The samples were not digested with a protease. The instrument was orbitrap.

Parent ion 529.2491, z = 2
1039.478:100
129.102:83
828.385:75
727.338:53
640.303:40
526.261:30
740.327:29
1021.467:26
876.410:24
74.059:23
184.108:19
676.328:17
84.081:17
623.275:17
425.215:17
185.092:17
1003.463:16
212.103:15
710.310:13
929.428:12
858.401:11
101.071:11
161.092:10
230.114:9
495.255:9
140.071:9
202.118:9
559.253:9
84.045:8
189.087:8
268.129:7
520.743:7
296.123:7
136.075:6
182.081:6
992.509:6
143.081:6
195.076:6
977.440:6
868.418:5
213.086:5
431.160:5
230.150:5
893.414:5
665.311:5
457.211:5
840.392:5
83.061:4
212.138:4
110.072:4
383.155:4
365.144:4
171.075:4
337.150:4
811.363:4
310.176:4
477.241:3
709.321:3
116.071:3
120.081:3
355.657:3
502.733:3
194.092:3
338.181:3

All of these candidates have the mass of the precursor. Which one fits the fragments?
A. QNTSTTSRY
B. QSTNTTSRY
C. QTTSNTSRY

The peptide is QTTSNTSRY (C). Matching the b and y ions to the spectrum gives 6 for A, 6 for B and 10 for C.

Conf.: high, 99%
Ions assigned: y1+ at 182.081, y2+ at 338.181, y3+ at 425.215, y4+ at 526.261, y5+ at 640.303, y6+ at 727.338, y7+ at 828.385, y8+ at 929.428, b2+ at 230.114, b8+ at 876.410, y5-NH3+ at 623.275, y6-H2O+ at 709.321, y6-NH3+ at 710.310, y6-NH3++ at 355.657, y7-NH3+ at 811.363, b2-H2O+ at 212.103, b2-NH3+ at 213.086, b8-H2O+ at 858.401, a1+ at 101.071, a2+ at 202.118, TS-CO internal at 161.092, TS-H2O internal at 171.075, TS internal at 189.087, Imm-T at 74.059, Imm-Q-NH3 at 84.045, Imm-Y at 136.075